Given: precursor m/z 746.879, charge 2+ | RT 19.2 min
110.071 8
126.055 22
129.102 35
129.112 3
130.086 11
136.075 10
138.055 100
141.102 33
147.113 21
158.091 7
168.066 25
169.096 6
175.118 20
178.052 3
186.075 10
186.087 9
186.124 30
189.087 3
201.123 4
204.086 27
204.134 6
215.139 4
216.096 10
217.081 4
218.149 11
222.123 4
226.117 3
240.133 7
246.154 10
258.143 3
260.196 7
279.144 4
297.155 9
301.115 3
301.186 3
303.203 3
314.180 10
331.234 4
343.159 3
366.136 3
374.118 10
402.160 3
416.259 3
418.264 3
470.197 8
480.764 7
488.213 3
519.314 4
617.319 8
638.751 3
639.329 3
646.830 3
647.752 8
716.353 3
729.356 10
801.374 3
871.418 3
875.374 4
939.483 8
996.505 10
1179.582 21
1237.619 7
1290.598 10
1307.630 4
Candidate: [Carbamidomethyl]-KQSTDEEVTSLAK, 55%; K[Carbamidomethyl]QSTDEEVTSLAK, 30%
The fragments leave the site open.
From protein: Transcription elongation factor A protein 1 (TCEA1, P23193)
Position in protein: 55-67
Organism: Homo sapiens
Observed mass: 1491.743 Da
Peak assignments for the leading candidate:
110.071 8 none
126.055 22 none
129.102 35 y1-H2O
129.112 3 none
130.086 11 y1-NH3
136.075 10 none
138.055 100 none
141.102 33 none
147.113 21 y1
158.091 7 none
168.066 25 none
169.096 6 none
175.118 20 none
178.052 3 none
186.075 10 none
186.087 9 none
186.124 30 b1
189.087 3 none
201.123 4 y2-NH3
204.086 27 none
204.134 6 none
215.139 4 none
216.096 10 none
217.081 4 none
218.149 11 y2
222.123 4 none
226.117 3 none
240.133 7 none
246.154 10 none
258.143 3 none
260.196 7 none
279.144 4 none
297.155 9 b2-NH3
301.115 3 none
301.186 3 none
303.203 3 none
314.180 10 b2
331.234 4 y3
343.159 3 none
366.136 3 none
374.118 10 internal DEE
402.160 3 none
416.259 3 none
418.264 3 y4
470.197 8 none
480.764 7 none
488.213 3 none
519.314 4 y5
617.319 8 none
638.751 3 none
639.329 3 none
646.830 3 none
647.752 8 none
716.353 3 none
729.356 10 none
801.374 3 none
871.418 3 none
875.374 4 b7
939.483 8 none
996.505 10 none
1179.582 21 y11
1237.619 7 none
1290.598 10 y12-NH3
1307.630 4 y12

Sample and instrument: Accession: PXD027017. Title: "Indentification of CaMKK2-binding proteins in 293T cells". The sample under study is from Homo sapiens. The peptides result from digestion with trypsin. Spectra were acquired by HCD fragmentation; the instrument was Q Exactive.